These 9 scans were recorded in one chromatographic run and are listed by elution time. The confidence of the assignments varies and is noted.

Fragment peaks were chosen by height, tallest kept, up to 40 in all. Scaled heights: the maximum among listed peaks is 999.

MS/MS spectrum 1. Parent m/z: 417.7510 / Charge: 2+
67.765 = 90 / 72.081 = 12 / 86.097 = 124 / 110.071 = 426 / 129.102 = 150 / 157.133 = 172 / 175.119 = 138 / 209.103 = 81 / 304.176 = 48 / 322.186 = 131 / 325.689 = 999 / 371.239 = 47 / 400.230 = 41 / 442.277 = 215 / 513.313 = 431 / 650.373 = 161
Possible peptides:
  AIHAAPVR [good]
Share of listed intensity explained: 91%
Bonds covered: 5 of 7
Protein match: Histidine ammonia-lyase (hutH, Q88CZ7)
Taxon: Pseudomonas putida
Neutral mass: 833.487 Da
Residues the ladder does not order: A1-I2, P6-V7
Explained peaks: 175.119 = y1; 371.239 = y3; 442.277 = y4; 513.313 = y5; 650.373 = y6; 325.689 = y6²⁺; 322.186 = b3; 304.176 = b3-H2O; 157.133 = a2; 209.103 = int(HA); 72.081 = immonium V; 86.097 = immonium L/I; 110.071 = immonium H

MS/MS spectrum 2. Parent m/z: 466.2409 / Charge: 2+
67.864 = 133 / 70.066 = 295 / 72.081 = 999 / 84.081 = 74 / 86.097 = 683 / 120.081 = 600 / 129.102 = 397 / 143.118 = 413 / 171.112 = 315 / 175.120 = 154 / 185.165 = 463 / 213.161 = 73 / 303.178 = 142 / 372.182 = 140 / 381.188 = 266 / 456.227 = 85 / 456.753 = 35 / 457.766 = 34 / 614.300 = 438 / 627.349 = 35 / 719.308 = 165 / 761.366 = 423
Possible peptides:
  VAFGTSGHR [fair]
Neutral mass: 930.467 Da
Explained peaks: 175.120 = y1; 456.227 = y4; 614.300 = y6; 761.366 = y7; 381.188 = y7²⁺; 171.112 = b2; 372.182 = y7-H2O²⁺; 143.118 = a2; 72.081 = immonium V; 120.081 = immonium F

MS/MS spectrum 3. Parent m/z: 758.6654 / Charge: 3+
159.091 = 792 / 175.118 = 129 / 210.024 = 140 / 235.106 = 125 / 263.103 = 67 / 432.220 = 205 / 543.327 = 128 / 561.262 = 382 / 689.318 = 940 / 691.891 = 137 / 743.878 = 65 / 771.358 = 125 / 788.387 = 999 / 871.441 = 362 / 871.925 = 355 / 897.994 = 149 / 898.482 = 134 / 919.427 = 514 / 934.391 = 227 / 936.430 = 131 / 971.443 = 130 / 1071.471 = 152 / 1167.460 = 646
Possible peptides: no reliable match
Neutral mass: 2272.974 Da

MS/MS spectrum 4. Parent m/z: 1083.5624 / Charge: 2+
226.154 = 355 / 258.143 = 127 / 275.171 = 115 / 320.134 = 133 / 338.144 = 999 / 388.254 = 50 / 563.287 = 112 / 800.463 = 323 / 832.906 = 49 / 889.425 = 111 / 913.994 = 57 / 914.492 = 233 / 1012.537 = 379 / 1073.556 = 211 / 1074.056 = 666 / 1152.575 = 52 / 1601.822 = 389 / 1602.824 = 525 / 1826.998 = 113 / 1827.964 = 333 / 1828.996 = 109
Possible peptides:
  EAHPKPFM[Oxidation]SLPDGQNLIQK [good]
Share of listed intensity explained: 50%
Bonds covered: 6 of 18
Protein match: Alginate biosynthesis protein AlgA (ID616_06800, A0A1L7N9C7)
Taxon: Pseudomonas putida
Neutral mass: 2165.110 Da
Residues the ladder does not order: E1-H3, P4-K5, P6-L10, P11-D12, G13-L16, Q18-K19
Explained peaks: 275.171 = y2; 388.254 = y3; 800.463 = y7; 1012.537 = y9; 1828.996 = y16; 338.144 = b3; 563.287 = b5; 258.143 = y2-NH3; 320.134 = b3-H2O; 226.154 = int(PK)

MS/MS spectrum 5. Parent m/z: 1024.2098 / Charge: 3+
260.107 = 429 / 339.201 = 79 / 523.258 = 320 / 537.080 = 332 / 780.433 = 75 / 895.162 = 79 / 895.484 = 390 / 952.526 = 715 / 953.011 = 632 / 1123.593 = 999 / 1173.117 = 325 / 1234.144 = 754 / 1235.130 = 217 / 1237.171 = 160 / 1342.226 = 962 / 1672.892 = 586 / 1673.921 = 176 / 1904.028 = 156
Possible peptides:
  GAMQPIQVGGIDPAEEGKVSIVGQHIVQGR [tentative]
Neutral mass: 3069.608 Da
Explained peaks: 1904.028 = y18; 952.526 = y18²⁺; 1123.593 = y22²⁺; 1173.117 = y23²⁺; 1237.171 = y24²⁺; 1342.226 = y26²⁺; 260.107 = b3; 895.484 = y17-NH3²⁺; 339.201 = int(QPI)

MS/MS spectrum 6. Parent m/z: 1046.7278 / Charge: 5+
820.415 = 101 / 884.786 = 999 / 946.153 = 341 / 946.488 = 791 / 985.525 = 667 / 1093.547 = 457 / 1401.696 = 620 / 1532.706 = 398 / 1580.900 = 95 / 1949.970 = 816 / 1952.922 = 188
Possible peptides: no peptide assigned
Neutral mass: 5228.603 Da

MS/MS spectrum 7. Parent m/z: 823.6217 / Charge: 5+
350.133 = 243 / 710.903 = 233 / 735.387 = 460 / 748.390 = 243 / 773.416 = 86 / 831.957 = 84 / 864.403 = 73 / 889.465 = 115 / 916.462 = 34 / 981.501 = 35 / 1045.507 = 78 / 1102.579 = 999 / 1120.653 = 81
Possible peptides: unassigned
Neutral mass: 4113.072 Da

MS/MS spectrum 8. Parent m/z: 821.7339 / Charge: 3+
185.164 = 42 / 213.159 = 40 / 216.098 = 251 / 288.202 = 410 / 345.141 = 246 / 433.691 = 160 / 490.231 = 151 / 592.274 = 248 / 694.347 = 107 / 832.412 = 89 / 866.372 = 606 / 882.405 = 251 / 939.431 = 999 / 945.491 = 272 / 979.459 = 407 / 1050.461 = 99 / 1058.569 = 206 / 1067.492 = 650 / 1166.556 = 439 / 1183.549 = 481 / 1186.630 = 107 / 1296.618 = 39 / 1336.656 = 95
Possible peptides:
  NAHADNTAALFGIVQGGMYQDLR selected as M+1 [good]
Share of listed intensity explained: 86%
Bonds covered: 10 of 22
Neutral mass: 2462.180 Da (M+1 peak)
Residues the ladder does not order: N1-A9, G17-M18, Y19-D21, L22-R23
Explained peaks: 288.202 = y2; 694.347 = y5; 882.405 = y7; 939.431 = y8; 1067.492 = y9; 1166.556 = y10; 1336.656 = y12; 866.372 = b9; 433.691 = b9²⁺; 979.459 = b10; 490.231 = b10²⁺; 1183.549 = b12; 592.274 = b12²⁺; 1296.618 = b13; 1050.461 = y9-NH3; 185.164 = int(IV-CO); 213.159 = int(IV); 216.098 = int(NT)

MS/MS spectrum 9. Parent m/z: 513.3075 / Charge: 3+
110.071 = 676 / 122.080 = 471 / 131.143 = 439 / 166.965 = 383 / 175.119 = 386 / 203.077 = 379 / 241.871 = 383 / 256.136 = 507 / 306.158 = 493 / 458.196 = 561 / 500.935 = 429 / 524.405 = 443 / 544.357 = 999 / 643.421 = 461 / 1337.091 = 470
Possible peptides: no reliable match
Neutral mass: 1536.901 Da

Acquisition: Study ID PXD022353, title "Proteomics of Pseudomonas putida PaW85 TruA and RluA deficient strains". Species: Pseudomonas putida KT2440. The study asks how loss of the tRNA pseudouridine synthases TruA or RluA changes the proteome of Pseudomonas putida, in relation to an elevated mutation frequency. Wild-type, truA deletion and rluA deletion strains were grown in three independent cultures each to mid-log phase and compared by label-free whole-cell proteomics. Experimental condition: strain: PaW85 (KT2440 isogenic); material: whole cells; genotype: rluA deletion; medium: M9 glucose + casamino acids; time: mid-log phase. The peptides result from digestion with trypsin. Instrument of acquisition: LTQ Orbitrap XL.